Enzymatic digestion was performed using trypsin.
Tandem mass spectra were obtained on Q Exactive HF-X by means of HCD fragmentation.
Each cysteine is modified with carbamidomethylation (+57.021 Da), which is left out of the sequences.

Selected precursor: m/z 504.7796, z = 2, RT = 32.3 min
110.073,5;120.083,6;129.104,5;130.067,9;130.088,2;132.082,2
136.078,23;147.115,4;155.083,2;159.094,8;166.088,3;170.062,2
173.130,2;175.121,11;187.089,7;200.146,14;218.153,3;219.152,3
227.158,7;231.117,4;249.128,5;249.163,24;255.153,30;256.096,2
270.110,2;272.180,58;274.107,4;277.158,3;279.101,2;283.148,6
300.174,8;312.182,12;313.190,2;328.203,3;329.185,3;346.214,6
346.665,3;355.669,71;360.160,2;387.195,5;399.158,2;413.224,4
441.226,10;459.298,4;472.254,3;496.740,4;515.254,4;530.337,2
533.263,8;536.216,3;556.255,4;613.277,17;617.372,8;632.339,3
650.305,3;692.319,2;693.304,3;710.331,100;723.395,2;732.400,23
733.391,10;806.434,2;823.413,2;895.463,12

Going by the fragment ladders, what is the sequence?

Neutral mass 1007.545 Da (precursor m/z 504.7796, 2+).

Starting from water plus a proton (19.018), the y series reads from the C-terminus:
y1 147.115: +128.097 = K
y2 218.153: +71.038 = A
y3 346.214: +128.061 = Q
y4 459.298: +113.084 = L/I
y5 530.337: +71.039 = A
y6 617.372: +87.035 = S
y7 732.400: +115.028 = D
y8 895.463: +163.063 = Y
Going from the last y ion to the whole peptide (MH+): 113.09 = L/I

Calculated mass 1007.529 Da; matched peptide IYDSAIQAK. The ladders do not distinguish L from I.

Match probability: 0.99
Marked peaks:
mz,ion
147.115,y1 +K
218.153,y2 +A
346.214,y3 +Q
459.298,y4 +I
530.337,y5 +A
617.372,y6 +S
732.400,y7 +D
895.463,y8 +Y
277.158,b2 +IY
129.104,y1-H2O
130.088,y1-NH3
328.203,y3-H2O
329.185,y3-NH3
249.163,a2
256.096,int(DSA-H2O)
274.107,int(DSA)
313.190,int(AIQ)
387.195,int(DSAI)
136.078,immonium Y